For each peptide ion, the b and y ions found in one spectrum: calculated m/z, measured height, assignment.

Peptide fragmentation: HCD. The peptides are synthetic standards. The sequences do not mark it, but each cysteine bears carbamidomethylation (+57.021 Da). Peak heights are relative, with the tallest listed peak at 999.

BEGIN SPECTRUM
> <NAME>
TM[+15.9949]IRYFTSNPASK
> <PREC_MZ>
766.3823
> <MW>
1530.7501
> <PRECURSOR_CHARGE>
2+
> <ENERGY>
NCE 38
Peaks
147.113   340 [y1]
234.145   999 [y2]
249.090   169 [b2]
305.182   164 [y3]
362.174   29 [b3]
402.235   754 [y4]
414.707   33 [b6 2+]
465.231   34 [b7 2+]
516.278   42 [y5]
518.276   86 [b4]
565.769   36 [b9 2+]
603.310   36 [y6]
642.341   29 [y11 2+]
681.339   42 [b5]
704.357   77 [y7]
828.407   137 [b6]
851.426   58 [y8]
929.455   103 [b7]
1014.489   77 [y9]
1016.487   250 [b8]
1130.530   975 [b9]
END SPECTRUM

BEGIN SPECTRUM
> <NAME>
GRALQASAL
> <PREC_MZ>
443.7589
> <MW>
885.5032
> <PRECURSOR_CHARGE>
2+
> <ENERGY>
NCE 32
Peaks
132.102   999 [y1]
203.139   599 [y2]
214.130   52 [b2]
263.658   141 [b5 2+]
285.167   73 [b3]
290.171   69 [y3]
299.177   65 [b6 2+]
342.693   73 [b7 2+]
378.212   32 [b8 2+]
398.251   221 [b4]
526.310   588 [b5]
597.347   583 [b6]
684.379   940 [b7]
755.416   760 [b8]
END SPECTRUM

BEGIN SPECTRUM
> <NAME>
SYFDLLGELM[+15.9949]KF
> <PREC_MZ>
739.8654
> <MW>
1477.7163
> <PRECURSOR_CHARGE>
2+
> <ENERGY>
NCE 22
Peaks
166.086   47 [y1]
251.103   306 [b2]
294.181   182 [y2]
398.171   84 [b3]
427.228   2 [y7 2+]
441.217   94 [y3]
483.770   8 [y8 2+]
513.198   172 [b4]
554.301   114 [y4]
614.818   174 [y10 2+]
626.282   224 [b5]
657.326   30 [b11 2+]
683.343   79 [y5]
696.349   17 [y11 2+]
739.366   263 [b6]
740.365   999 [y6]
796.388   30 [b7]
853.449   279 [y7]
925.430   44 [b8]
966.533   75 [y8]
1038.514   27 [b9]
1081.560   142 [y9]
1185.550   47 [b10]
1228.628   168 [y10]
1313.645   12 [b11]
END SPECTRUM

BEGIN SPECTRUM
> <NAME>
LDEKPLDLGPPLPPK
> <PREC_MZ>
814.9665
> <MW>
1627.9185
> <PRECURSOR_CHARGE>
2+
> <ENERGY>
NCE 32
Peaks
147.113   61 [y1]
229.118   250 [b2]
244.166   253 [y2]
341.218   999 [y3]
358.161   116 [b3]
454.302   13 [y4]
486.256   39 [b4]
551.355   20 [y5]
572.342   29 [y11 2+]
583.309   46 [b5]
588.319   15 [b11 2+]
636.390   74 [y12 2+]
648.408   208 [y6]
696.393   37 [b6]
700.911   53 [y13 2+]
705.429   161 [y7]
758.424   17 [y14 2+]
811.420   64 [b7]
818.513   162 [y8]
924.504   44 [b8]
933.540   94 [y9]
981.525   67 [b9]
1046.625   52 [y10]
1143.677   767 [y11]
1175.631   18 [b11]
1271.772   24 [y12]
1288.715   132 [b12]
END SPECTRUM

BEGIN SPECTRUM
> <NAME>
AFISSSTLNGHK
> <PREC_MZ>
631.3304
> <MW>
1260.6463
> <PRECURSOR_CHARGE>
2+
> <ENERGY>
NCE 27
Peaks
147.113   29 [y1]
219.113   729 [b2]
284.172   22 [y2]
332.197   198 [b3]
341.193   47 [y3]
378.704   6 [y7 2+]
419.229   93 [b4]
422.220   43 [y8 2+]
455.236   74 [y4]
465.736   159 [y9 2+]
506.261   15 [b5]
522.278   494 [y10 2+]
568.320   63 [y5]
593.293   5 [b6]
595.812   113 [y11 2+]
669.368   92 [y6]
694.341   6 [b7]
756.400   206 [y7]
807.425   8 [b8]
843.432   338 [y8]
921.468   4 [b9]
930.464   999 [y9]
978.489   4 [b10]
1043.548   325 [y10]
1115.548   14 [b11]
1190.616   2 [y11]
END SPECTRUM

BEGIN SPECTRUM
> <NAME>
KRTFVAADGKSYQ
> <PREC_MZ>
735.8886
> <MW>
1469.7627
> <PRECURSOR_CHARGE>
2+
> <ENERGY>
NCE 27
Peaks
147.076   320 [y1]
285.203   60 [b2]
310.140   259 [y2]
397.172   94 [y3]
445.248   52 [b8 2+]
525.267   42 [y4]
533.319   46 [b4]
537.806   470 [b10 2+]
581.322   498 [b11 2+]
582.288   392 [y5]
632.388   187 [b5]
662.854   999 [b12 2+]
671.841   140 [y12 2+]
697.315   75 [y6]
703.425   122 [b6]
768.352   63 [y7]
774.462   180 [b7]
839.389   99 [y8]
889.489   610 [b8]
946.510   149 [b9]
1074.605   342 [b10]
1161.637   96 [b11]
1186.574   47 [y11]
1324.701   63 [b12]
END SPECTRUM

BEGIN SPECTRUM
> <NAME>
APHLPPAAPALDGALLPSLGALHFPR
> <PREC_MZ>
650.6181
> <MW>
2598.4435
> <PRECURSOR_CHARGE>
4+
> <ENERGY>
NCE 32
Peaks
169.097   246 [b2]
175.119   18 [y1]
258.650   9 [b5 2+]
272.172   123 [y2]
278.653   21 [y4 2+]
306.156   52 [b3]
307.176   27 [b6 2+]
335.195   12 [y5 2+]
342.695   65 [b7 2+]
365.542   24 [y10 3+]
370.714   9 [y6 2+]
378.214   84 [b8 2+]
399.224   45 [y7 2+]
419.240   337 [y3]
426.740   253 [b9 2+]
455.767   60 [y8 2+]
462.259   135 [b10 2+]
499.283   73 [y9 2+]
516.293   56 [b5]
518.801   33 [b11 2+]
547.809   999 [y10 2+]
556.299   128 [y4]
576.314   25 [b12 2+]
604.351   239 [y11 2+]
613.346   29 [b6]
615.684   135 [y18 3+]
639.363   35 [y19 3+]
640.343   61 [b14 2+]
660.893   62 [y12 2+]
669.383   57 [y5]
684.383   128 [b7]
696.411   18 [y13 2+]
696.885   24 [b15 2+]
724.922   69 [y14 2+]
727.744   2 [y22 3+]
740.420   37 [y6]
755.420   447 [b8]
782.436   79 [y15 2+]
797.442   173 [y7]
838.978   39 [y16 2+]
852.473   14 [b9]
874.496   16 [y17 2+]
910.526   45 [y8]
923.023   26 [y18 2+]
923.510   132 [b10]
997.558   66 [y9]
1036.594   11 [b11]
1094.611   577 [y10]
1151.621   3 [b12]
1207.695   49 [y11]
1279.679   13 [b14]
1320.779   14 [y12]
1391.816   2 [y13]
1448.837   3 [y14]
1563.864   2 [y15]
END SPECTRUM

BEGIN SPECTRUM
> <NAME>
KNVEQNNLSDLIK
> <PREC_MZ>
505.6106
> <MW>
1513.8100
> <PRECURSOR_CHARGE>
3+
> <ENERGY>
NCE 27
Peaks
147.113   206 [y1]
236.132   11 [b4 2+]
244.658   6 [y4 2+]
260.197   111 [y2]
288.174   8 [y5 2+]
300.161   31 [b5 2+]
342.214   167 [b3]
344.716   26 [y6 2+]
357.182   37 [b6 2+]
373.281   89 [y3]
401.737   27 [y7 2+]
414.204   201 [b7 2+]
458.759   10 [y8 2+]
470.746   75 [b8 2+]
471.256   213 [b4]
488.308   237 [y4]
514.262   23 [b9 2+]
522.788   7 [y9 2+]
575.340   999 [y5]
587.309   3 [y10 2+]
599.315   149 [b5]
636.843   143 [y11 2+]
684.859   4 [b12 2+]
688.424   347 [y6]
713.358   109 [b6]
802.467   134 [y7]
827.401   190 [b7]
916.510   38 [y8]
940.485   4 [b8]
1142.544   8 [b10]
1255.628   7 [b11]
END SPECTRUM

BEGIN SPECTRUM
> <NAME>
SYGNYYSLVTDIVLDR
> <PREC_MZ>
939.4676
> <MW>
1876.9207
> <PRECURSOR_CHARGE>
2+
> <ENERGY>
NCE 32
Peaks
175.119   304 [y1]
251.103   250 [b2]
290.146   71 [y2]
308.124   98 [b3]
403.230   164 [y3]
422.167   152 [b4]
502.298   155 [y4]
585.230   168 [b5]
615.382   349 [y5]
730.409   135 [y6]
748.294   28 [b6]
831.457   657 [y7]
835.326   11 [b7]
930.525   645 [y8]
1043.609   380 [y9]
1130.642   999 [y10]
1293.705   833 [y11]
1456.768   188 [y12]
1570.811   26 [y13]
1627.833   82 [y14]
END SPECTRUM

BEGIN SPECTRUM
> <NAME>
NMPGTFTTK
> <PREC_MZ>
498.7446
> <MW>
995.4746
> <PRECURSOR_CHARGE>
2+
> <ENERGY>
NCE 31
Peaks
147.113   42 [y1]
246.091   80 [b2]
248.160   31 [y2]
343.143   5 [b3]
349.208   77 [y3]
376.203   385 [y7 2+]
441.723   15 [y8 2+]
496.277   44 [y4]
597.324   57 [y5]
654.346   171 [y6]
751.398   999 [y7]
END SPECTRUM

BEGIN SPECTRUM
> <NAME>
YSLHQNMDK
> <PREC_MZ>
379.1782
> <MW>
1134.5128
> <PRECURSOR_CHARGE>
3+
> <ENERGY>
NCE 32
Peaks
147.113   543 [y1]
251.103   74 [b2]
262.140   393 [y2]
386.674   999 [y6 2+]
393.180   158 [y3]
443.216   121 [y7 2+]
486.732   122 [y8 2+]
507.223   238 [y4]
635.282   283 [y5]
772.341   409 [y6]
END SPECTRUM

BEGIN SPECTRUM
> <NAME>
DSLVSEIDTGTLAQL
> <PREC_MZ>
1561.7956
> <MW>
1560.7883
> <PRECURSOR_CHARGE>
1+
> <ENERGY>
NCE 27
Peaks
260.160   194 [y2]
316.150   333 [b3]
331.198   91 [y3]
415.219   496 [b4]
502.251   127 [b5]
545.329   99 [y5]
602.351   94 [y6]
631.293   915 [b6]
703.398   387 [y7]
744.377   999 [b7]
818.425   328 [y8]
859.404   360 [b8]
931.509   153 [y9]
960.452   798 [b9]
1017.474   210 [b10]
1118.521   760 [b11]
1147.584   144 [y11]
1231.605   282 [b12]
1302.642   627 [b13]
1430.701   225 [b14]
1446.769   92 [y14]
END SPECTRUM

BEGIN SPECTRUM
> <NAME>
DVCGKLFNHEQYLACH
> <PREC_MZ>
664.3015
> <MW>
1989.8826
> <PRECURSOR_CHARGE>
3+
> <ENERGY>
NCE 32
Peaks
156.077   999 [y1]
215.103   100 [b2]
316.107   140 [y2]
375.133   47 [b3]
387.145   104 [y3]
500.229   52 [y4]
529.230   48 [y8 2+]
536.256   41 [b9 2+]
600.777   38 [b10 2+]
663.292   56 [y5]
716.327   83 [y11 2+]
791.350   43 [y6]
808.886   105 [y13 2+]
888.901   98 [y14 2+]
920.393   65 [y7]
END SPECTRUM

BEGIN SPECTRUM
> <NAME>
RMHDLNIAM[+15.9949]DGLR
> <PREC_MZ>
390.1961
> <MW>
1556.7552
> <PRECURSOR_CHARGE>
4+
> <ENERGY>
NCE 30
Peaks
175.119   281 [y1]
213.108   58 [b3 2+]
270.621   230 [b4 2+]
288.149   66 [b2]
288.203   69 [y2]
304.147   18 [y5 2+]
327.163   189 [b5 2+]
345.224   376 [y3]
384.185   999 [b6 2+]
425.208   87 [b3]
440.727   155 [b7 2+]
460.251   274 [y4]
476.245   36 [b8 2+]
540.235   146 [b4]
607.276   122 [b10 2+]
607.287   122 [y5]
653.319   90 [b5]
767.362   342 [b6]
END SPECTRUM